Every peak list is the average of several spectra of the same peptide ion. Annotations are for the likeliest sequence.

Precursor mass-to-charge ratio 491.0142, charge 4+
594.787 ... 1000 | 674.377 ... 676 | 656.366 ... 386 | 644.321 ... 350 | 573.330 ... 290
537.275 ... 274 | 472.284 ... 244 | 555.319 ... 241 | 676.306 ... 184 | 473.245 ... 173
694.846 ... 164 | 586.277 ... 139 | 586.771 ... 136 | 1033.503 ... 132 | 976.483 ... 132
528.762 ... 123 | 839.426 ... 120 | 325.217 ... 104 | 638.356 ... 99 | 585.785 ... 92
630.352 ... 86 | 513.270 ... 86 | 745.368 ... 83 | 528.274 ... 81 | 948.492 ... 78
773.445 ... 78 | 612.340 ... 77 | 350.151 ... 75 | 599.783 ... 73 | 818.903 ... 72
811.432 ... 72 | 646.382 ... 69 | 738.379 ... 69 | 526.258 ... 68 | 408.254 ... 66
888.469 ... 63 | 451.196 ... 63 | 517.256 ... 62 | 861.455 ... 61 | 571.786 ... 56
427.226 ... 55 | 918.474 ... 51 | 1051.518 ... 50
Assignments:
y3 +HGH: 350.151
y4 +T: 451.196
y6 +PQ: 676.306
y8²⁺ +LR: 473.245
y9²⁺ +Q: 537.275
y10²⁺ +D: 594.787
y11²⁺ +V: 644.321
y12²⁺ +T: 694.846
y13²⁺ +T: 745.368
y14²⁺ +F: 818.903
b3 +KPV: 325.217
b4 +F: 472.284
b5 +T: 573.330
b6 +T: 674.377
b7 +V: 773.445
b8 +D: 888.469
y9-H2O²⁺: 528.274
y9-NH3²⁺: 528.762
y10-H2O²⁺: 585.785
y10-NH3²⁺: 586.277
b5-H2O: 555.319
b6-H2O: 656.366
a6: 646.382
DQLR internal: 513.270
y10-NH3²⁺+i: 586.771
Candidate: KPVFTTVDQLRPQTHGH
Reliability: 0.99
Formula: C87H137N27O25; Theoretical neutral mass: 1960.0279 Da; Explained intensity: 79%; Bond coverage: 10 of 16; Residues the ladder does not order: K1-V3, L10-R11, P12-Q13, H15-H17

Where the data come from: Derived from Zea mays. Fragmentation = CID.